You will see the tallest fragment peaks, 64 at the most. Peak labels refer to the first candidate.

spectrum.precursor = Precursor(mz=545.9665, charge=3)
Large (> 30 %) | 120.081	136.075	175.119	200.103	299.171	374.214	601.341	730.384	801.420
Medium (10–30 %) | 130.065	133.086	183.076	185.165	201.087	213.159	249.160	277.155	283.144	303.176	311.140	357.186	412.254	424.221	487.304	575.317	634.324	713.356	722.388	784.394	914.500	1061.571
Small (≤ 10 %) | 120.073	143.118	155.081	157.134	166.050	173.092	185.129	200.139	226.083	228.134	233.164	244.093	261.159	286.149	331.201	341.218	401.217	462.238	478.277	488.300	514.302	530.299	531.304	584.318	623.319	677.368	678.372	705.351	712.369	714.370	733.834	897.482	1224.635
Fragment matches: {"y1 +R": 175.119, "y2 +Q": 303.176, "y3 +A": 374.214, "y5 +NL": 601.341, "y6 +E": 730.384, "y7 +A": 801.420, "y7 2+": 401.217, "y8 +L": 914.500, "y9 +F": 1061.571, "y10 +Y": 1224.635, "b2 +AQ": 200.103, "b3 +V": 299.171, "b4 +L": 412.254, "b5 +Y": 575.317, "b6 +F": 722.388, "y2-NH3": 286.149, "y3-NH3": 357.186, "y5-NH3": 584.318, "y6-H2O": 712.369, "y6-NH3": 713.356, "y7-NH3": 784.394, "y8-NH3": 897.482, "b2-NH3": 183.076, "int LA-CO": 157.134, "int AE-CO": 173.092, "int LA": 185.129, "int VL-CO": 185.165, "int QV-CO": 200.139, "int AE": 201.087, "int VL": 213.159, "int EN-H2O": 226.083, "int QV": 228.134, "int FL-CO": 233.164, "int EN": 244.093, "int LY-CO": 249.160, "int FL": 261.159, "int LY": 277.155, "int YF-CO": 283.144, "int YF": 311.140, "int QVL": 341.218, "int LYF": 424.221, "imm(F)": 120.081, "imm(Y)": 136.075}
Top candidate: AQVLYFLAENLAQR
Assignment confidence: near certain, 99%
Calculated monoisotopic mass: 1634.8780 Da
Intensity explained: 86%
Bond coverage: 11 of 13
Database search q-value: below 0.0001
From protein: Aldehyde dehydrogenase (NAD(+)) (Pden_3898, A1B8X0)
Residues: 564-577
Protein's organism: Paracoccus denitrificans
Residues the ladder does not order: A1-Q2, N10-L11

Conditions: Sample: Paracoccus denitrificans SD1. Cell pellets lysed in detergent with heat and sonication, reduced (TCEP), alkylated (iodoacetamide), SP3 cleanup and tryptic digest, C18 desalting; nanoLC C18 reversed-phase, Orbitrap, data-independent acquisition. Sample details: material: cells. Proteins were cut into peptides with trypsin. Mass spectrometer: Orbitrap Exploris 480. Fragmentation method: HCD.